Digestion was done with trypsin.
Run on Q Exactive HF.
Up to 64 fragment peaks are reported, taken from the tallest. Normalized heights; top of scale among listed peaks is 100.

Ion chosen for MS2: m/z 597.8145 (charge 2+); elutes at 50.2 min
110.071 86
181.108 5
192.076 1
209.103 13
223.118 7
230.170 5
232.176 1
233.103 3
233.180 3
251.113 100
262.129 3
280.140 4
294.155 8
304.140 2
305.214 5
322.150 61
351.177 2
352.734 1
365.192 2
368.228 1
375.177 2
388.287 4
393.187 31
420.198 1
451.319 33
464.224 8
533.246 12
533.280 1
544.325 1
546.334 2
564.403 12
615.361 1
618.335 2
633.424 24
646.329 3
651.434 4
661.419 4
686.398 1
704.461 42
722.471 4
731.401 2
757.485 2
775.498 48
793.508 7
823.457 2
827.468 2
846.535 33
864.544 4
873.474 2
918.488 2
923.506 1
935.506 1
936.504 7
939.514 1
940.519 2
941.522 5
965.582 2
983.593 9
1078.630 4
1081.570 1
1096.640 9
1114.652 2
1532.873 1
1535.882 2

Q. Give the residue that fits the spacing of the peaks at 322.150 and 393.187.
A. Difference 71.037, in line with alanine (A) (residue mass 71.037).

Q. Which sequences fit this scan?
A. (ac)-AHAAAS(ph)IK(tmtpro) (very strong, 99%)

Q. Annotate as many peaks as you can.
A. 251.113 b2 | 110.071 imm(H) | 322.150 b3 | 775.498 y5-H3PO4 | 704.461 y4-H3PO4 | 846.535 y6-H3PO4 | 451.319 y1 | 393.187 b4 | 633.424 y3-H3PO4 | 209.103 HA internal | 533.246 b6-H3PO4 | 564.403 y2 | 983.593 y7-H3PO4 | 294.155 a3 | 464.224 b5 | 223.118 a2 | 305.214 tag ion | 181.108 HA-CO internal | 280.140 HAA internal | 646.329 b7-H3PO4 | 233.103 b2-H2O | 304.140 b3-H2O | 731.401 y3 | 375.177 b4-H2O | 351.177 HAAA internal | 873.474 y5 | 365.192 a4 | 352.734 y4-H3PO4++ | 1081.570 y7

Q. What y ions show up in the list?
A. y1, y2, y3, y5 and y7.